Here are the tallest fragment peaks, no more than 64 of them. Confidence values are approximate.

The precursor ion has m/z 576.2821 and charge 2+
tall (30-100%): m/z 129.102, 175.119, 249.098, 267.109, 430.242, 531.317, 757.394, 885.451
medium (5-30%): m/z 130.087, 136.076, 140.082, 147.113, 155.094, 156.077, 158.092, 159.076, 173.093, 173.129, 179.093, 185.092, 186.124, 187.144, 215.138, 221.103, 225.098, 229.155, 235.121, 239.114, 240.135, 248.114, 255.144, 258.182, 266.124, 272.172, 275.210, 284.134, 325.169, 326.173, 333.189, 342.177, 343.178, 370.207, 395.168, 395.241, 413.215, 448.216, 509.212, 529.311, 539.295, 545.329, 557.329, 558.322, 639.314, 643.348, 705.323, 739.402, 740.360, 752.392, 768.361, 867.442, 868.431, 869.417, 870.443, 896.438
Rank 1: (+42.01)-SHQNNVPSAR - confident
Modifications: acetylation on the N-terminus
Theoretical neutral mass: 1150.5479 Da
Mass error: +1.5 ppm
Cleavages seen: 7 of 9
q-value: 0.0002
Observed mass: 1150.550 Da
Residues whose order the peaks leave open: S1-H2, S8-A9
Annotation: y1 +R = 175.12; y3 +SA = 333.19; y4 +P = 430.24; y5 +V = 529.31; y6 +N = 643.35; y7 +N = 757.39; y8 +Q = 885.45; b2 +(+42.01)-SH = 267.11; b3 +Q = 395.17; b4 +N = 509.21; y1-17 = 158.09; y4-17 = 413.22; y8-18 = 867.44; y8-17 = 868.43; b2-18 = 249.10; a2 = 239.11; internal SA = 159.08; internal PS = 185.09; internal HQ = 266.12

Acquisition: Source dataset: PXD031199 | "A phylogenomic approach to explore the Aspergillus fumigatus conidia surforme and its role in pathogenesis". Sample conditions: material: conidial surface peptides (trypsin shaving); medium: potato dextrose agar. Digestion of the proteins employed trypsin. Data were collected on Q Exactive HF.